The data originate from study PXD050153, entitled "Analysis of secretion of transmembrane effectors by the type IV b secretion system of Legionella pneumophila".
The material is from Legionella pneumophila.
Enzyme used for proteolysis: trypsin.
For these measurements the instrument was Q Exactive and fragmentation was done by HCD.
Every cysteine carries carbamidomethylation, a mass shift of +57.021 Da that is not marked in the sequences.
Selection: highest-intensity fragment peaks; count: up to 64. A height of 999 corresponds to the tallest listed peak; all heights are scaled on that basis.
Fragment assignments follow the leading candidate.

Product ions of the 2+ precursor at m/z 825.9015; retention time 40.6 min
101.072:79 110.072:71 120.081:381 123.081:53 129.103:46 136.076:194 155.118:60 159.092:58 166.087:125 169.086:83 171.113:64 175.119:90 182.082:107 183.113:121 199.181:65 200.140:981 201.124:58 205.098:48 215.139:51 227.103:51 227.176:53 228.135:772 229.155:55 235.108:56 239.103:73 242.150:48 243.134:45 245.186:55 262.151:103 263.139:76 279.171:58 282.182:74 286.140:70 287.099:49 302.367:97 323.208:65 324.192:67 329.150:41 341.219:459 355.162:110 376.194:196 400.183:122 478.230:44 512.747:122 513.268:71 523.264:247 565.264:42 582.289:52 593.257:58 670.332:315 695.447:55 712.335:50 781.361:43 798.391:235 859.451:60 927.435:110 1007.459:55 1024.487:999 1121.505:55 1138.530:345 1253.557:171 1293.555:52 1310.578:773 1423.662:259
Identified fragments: y(1) +R 175.119, y(2) +S 262.151, y(3) +N 376.194, y(4) +F 523.264, y(5) +F 670.332, y(6) +Q 798.391, y(7) +E 927.435, y(8) +P 1024.487, y(8)^2+ 512.747, y(9) +N 1138.530, y(10) +D 1253.557, y(11) +G 1310.578, y(12) +L 1423.662, y(12)^2+ 712.335, b(2) +NL 228.135, b(3) +L 341.219, b(5) +GD 513.268, y(6)-NH3 781.361, y(8)-NH3 1007.459, y(9)-NH3 1121.505, y(11)-NH3 1293.555, b(3)-H2O 323.208, b(3)-NH3 324.192, a(2) 200.140, int. LG 171.113, int. LL-CO 199.181, int. PE 227.103, int. LL 227.176, int. LGD 286.140, int. GDN 287.099, int. PEQ 355.162, int. LGDN 400.183, Imm-Q 101.072, Imm-F 120.081
Likeliest peptide: NLLGDNPEQFFNSR (confident, 99%)
PTMs: none
Error: +5.2 ppm
Intensity explained: 79%
Bond coverage: 12 of 13
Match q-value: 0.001
Observed mass: 1649.788 Da
Residues the ladder does not order: N1-L2